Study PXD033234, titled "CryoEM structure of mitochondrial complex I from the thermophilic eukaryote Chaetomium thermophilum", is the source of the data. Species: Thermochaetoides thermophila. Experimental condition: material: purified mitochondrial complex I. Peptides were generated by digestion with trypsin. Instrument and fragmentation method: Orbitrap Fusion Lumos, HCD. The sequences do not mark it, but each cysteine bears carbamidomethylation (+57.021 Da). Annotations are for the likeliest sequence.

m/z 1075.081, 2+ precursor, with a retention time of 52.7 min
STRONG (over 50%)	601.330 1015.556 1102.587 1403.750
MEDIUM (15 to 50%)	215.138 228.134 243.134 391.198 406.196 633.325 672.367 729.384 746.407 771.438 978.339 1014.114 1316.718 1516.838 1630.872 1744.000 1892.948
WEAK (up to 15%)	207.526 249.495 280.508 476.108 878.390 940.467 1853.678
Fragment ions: 601.33 (y6) | 672.37 (y7) | 771.44 (y8) | 1015.56 (y10) | 1102.59 (y11) | 1316.72 (y13) | 1403.75 (y14) | 1516.84 (y15) | 1630.87 (y16) | 243.13 (b2) | 406.20 (b3) | 633.33 (b5) | 746.41 (b6) | 729.38 (b6-NH3) | 215.14 (a2) | 228.13 (int. LN) | 391.20 (int. YLN)
Best hit: ELYLNLSTLSPFVAGPNSVK
How sure: 99%
Alternatives: -
Calculated monoisotopic mass: 2148.1467 Da | Cleavages seen: 11 of 19 | Species: Chaetomium thermophilum | Observed mass: 2148.147 Da | Residues the ladder does not order: E1-L2, T8-L9, P11-F12, G15-K20